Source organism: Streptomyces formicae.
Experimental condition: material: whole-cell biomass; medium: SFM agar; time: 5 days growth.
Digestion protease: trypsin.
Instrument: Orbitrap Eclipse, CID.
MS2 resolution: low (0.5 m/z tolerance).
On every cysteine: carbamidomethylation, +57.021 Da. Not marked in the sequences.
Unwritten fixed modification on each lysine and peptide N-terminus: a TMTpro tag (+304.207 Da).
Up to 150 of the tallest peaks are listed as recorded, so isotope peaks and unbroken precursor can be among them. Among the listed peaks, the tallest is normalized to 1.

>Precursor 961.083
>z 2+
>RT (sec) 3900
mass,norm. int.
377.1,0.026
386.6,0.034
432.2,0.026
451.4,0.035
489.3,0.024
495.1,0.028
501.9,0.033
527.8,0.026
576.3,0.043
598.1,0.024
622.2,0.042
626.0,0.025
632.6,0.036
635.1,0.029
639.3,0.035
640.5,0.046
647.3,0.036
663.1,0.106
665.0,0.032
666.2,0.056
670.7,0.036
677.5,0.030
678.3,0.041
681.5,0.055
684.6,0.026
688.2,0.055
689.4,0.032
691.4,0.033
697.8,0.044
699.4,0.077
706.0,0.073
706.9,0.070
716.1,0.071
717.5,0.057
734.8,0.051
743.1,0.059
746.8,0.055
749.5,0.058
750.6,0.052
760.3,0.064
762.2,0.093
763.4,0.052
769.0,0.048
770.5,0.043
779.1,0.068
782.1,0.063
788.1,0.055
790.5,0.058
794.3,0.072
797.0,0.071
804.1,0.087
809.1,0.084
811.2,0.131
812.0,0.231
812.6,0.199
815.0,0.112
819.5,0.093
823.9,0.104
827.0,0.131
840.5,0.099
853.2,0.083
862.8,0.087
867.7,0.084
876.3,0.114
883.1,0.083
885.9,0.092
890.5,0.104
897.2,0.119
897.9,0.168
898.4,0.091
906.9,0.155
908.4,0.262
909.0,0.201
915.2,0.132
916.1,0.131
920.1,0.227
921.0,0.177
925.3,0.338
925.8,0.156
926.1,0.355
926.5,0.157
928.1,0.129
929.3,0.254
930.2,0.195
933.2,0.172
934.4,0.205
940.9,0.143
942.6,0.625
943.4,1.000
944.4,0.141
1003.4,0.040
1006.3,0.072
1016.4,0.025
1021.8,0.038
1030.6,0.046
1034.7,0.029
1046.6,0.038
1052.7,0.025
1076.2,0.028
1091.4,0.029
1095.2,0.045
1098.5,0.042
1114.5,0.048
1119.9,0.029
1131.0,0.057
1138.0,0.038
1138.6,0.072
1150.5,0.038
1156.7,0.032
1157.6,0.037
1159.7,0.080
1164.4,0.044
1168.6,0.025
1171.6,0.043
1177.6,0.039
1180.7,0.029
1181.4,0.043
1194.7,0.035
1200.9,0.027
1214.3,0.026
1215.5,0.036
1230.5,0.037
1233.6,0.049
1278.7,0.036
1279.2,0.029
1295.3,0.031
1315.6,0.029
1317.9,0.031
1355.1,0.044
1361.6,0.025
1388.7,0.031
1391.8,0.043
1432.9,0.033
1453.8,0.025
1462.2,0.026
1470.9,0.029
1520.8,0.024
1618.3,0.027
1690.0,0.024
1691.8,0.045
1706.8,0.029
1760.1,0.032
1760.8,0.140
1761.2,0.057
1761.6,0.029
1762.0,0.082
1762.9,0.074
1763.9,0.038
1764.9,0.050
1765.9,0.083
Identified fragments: 451.4 is y1, 1030.6 is y3, 1159.7 is y4, 1432.9 is y7, 489.3 is b2, 576.3 is b3, 647.3 is b4, 762.2 is b5, 1470.9 is b8, 1453.8 is b8-NH3, 763.4 is b5 iso1
Candidates, best first:
- ALSADEFKK: very likely, 90%
Elemental formula: C69[13C]21H148N14[15N]6O24; Cleavages seen: 6 of 8; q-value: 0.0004; Taxon: Streptomyces formicae; Order not fixed by the main ion series: A1-L2, F7-K8